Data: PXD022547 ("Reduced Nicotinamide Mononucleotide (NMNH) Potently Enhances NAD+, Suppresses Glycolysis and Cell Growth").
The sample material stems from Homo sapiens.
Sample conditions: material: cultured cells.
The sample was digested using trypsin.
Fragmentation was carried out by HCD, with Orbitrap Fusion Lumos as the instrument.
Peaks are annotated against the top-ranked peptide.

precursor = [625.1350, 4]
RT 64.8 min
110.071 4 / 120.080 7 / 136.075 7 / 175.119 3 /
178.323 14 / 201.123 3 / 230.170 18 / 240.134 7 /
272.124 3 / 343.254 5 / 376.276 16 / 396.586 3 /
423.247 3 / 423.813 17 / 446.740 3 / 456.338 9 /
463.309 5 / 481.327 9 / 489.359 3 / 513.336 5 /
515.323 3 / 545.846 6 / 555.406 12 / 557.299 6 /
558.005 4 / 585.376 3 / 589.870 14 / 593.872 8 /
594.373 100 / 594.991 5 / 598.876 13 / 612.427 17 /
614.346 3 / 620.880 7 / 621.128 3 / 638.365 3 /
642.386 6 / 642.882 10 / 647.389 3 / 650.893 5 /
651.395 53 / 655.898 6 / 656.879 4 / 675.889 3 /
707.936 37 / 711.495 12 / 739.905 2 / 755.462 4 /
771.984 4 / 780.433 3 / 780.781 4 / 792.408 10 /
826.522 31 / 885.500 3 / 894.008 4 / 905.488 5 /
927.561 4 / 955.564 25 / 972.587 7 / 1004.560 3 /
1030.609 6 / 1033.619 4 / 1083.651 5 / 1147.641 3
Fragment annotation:
- y1 +K[TMT6plex], 376.28
- y3++ +IK[TMT6plex], 423.81
- y4++ +D, 481.33
- y5++ +E, 545.85
- y6++ +P, 594.37
- y6+++, 396.59
- y7++ +N, 651.40
- y8++ +L, 707.94
- b8, 1083.65
- b9++ +L, 598.88
- b10++ +N, 655.90
- y7-H2O++, 642.39
- y7-NH3++, 642.88
- b9-H2O++, 589.87
- b10-NH3++, 647.39
- prec-NH3++++, 620.88
- internal-GVD, 272.12
- intact tag, 230.17
- prec-NH3++++ 13C, 621.13
Proposed sequence: LLVGVDEK[TMT6plex]LNPEDIK[TMT6plex]K[TMT6plex]
Confidence in the match: fairly confident
Theoretical neutral mass: 2496.5136 Da; Precursor error: -1.1 ppm; Bond coverage: 7 of 15; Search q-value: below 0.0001; Protein match: ATP-citrate synthase (ACLY, P53396); Residues: 152-167; Species: Homo sapiens; Precursor neutral mass: 2496.511 Da; Order not shown by the fragments: L1-K8, I14-K15